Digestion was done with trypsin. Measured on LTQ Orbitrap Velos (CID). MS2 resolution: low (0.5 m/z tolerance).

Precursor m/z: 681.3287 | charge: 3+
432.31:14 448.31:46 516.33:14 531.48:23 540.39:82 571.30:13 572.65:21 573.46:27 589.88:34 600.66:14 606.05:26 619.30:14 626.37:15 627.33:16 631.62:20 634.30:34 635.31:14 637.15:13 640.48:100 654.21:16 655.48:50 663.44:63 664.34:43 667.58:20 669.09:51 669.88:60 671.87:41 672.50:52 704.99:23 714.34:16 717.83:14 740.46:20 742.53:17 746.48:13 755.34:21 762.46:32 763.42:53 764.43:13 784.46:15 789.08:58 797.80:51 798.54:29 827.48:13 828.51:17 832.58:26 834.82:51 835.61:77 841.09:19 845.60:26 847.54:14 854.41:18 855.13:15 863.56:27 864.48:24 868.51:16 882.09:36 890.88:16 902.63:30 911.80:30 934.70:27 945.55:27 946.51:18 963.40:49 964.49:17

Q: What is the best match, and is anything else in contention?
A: GYNIDSLTVSETQDASVSR (high)

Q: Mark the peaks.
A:
ion	m/z
y12^2	640.48
y10^2	540.39
b15-H2O^2 or y15-H2O^2	789.08
b7	763.42
y15^2 or b15^2	797.80
y4 or b4	448.31
b17-H2O^2	882.09
y6	634.30
y11^2	589.88
y7	762.46
y17^2	911.80
y8	863.56
b9-H2O	945.55
b18^2	934.70
b13^2	704.99
y14^2	740.46
y16^2	854.41
b9-H2O isotope	946.51
b17^2	890.88
y6 isotope	635.31
b7 isotope	764.43

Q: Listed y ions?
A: y6, y7, y8, y10, y11, y12, y14, y16 and y17.